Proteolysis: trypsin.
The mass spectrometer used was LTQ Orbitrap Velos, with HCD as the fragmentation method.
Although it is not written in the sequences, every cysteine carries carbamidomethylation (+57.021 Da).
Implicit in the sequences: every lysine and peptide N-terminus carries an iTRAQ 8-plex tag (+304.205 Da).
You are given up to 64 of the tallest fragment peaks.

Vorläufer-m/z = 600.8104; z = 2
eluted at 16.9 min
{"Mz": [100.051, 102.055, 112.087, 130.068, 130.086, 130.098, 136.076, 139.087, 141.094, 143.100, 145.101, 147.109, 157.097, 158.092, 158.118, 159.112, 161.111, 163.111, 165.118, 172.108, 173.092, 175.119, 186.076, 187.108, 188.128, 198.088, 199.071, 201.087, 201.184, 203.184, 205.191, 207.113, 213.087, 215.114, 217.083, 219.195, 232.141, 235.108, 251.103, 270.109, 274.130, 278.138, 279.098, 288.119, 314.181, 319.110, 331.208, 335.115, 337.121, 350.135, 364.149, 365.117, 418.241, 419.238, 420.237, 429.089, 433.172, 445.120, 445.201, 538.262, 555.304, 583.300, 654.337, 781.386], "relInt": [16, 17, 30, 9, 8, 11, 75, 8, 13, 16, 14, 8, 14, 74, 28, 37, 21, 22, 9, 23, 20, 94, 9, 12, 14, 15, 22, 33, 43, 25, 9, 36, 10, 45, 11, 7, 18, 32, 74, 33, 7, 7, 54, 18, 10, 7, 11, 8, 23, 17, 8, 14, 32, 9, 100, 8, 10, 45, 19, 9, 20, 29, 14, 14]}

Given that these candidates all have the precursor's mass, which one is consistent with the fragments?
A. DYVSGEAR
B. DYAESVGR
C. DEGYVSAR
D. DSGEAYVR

B, DYAESVGR. Matched b and y ions: 4 for A, 8 for B, 3 for C and 3 for D.

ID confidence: very strong, 99%
Assigned peaks: 102.055 -> immonium E; 112.087 -> immonium R-NH3; 136.076 -> immonium Y; 158.092 -> y1-NH3; 175.119 -> y1; 215.114 -> y2-NH3; 232.141 -> y2; 270.109 -> int. AES-H2O; 288.119 -> int. AES; 314.181 -> y3-NH3; 331.208 -> y3; 364.149 -> int. YAE; 418.241 -> y4; 419.238 -> y4 isotope; 420.237 -> b1; 555.304 -> a2; 583.300 -> b2; 654.337 -> b3; 781.386 -> y7